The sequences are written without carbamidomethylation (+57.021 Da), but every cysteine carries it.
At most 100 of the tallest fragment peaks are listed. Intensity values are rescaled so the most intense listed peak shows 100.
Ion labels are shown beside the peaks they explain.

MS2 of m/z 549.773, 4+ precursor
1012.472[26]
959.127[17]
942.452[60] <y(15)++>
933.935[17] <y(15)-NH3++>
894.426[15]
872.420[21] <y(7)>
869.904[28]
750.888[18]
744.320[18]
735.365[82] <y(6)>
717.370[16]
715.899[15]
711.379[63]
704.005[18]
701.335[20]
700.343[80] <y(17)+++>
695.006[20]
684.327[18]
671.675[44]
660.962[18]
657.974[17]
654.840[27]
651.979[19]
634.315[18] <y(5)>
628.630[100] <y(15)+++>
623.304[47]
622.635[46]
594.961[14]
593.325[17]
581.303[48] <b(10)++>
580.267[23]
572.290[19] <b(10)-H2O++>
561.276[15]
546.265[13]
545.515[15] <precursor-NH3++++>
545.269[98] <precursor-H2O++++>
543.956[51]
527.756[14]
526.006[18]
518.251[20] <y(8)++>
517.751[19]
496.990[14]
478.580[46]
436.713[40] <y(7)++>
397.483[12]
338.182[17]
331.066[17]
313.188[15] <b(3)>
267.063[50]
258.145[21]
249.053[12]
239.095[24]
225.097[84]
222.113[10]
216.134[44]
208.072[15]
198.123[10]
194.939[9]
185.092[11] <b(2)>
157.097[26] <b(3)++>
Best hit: PSKPFHRSSHYHTSREDK (confidence 0.90)
Modifications: none | Formula: C95H142N32O29 | Bonds covered: 7 of 17

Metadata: Sample organism: Homo sapiens. Proteins were cut into peptides with trypsin. Fragmentation was done with HCD.